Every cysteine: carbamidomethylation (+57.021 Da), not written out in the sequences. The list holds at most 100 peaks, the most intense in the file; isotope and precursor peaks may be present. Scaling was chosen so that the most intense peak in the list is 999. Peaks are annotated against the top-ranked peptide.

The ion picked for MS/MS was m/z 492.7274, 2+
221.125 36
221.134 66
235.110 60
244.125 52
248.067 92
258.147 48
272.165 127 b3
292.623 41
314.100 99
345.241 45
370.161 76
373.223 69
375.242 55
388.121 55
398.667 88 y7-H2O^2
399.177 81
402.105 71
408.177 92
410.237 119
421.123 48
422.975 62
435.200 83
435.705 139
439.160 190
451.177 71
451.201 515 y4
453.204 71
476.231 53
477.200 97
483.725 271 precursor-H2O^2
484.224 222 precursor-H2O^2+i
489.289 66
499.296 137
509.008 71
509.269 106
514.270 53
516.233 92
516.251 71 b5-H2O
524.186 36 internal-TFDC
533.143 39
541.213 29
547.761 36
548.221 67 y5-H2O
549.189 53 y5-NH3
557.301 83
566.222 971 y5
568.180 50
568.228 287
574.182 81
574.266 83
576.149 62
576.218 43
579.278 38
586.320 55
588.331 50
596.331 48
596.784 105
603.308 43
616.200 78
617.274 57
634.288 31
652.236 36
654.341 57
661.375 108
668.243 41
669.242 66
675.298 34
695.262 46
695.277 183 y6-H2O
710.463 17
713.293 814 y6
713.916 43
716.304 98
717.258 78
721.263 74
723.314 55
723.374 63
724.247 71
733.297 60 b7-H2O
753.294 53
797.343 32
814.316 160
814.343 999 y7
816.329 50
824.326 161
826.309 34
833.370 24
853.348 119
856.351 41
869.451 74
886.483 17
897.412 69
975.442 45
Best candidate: GLTFDCGSK
Certainty: near certain, 99%
Alternatives: none close
Calculated monoisotopic mass: 983.4382 Da; Taxon: Brucella abortus; Precursor neutral mass: 983.440 Da

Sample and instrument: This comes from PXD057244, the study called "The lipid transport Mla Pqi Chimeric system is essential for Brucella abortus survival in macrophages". The sample was obtained from Brucella abortus. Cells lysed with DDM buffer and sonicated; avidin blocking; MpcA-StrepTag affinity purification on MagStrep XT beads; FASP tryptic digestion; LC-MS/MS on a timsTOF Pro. Recorded for this sample: material: cell lysate; extract: Strep-tag affinity pull-down of MpcA (MagStrep XT beads). Proteins were proteolysed with trypsin. Spectra from timsTOF Pro.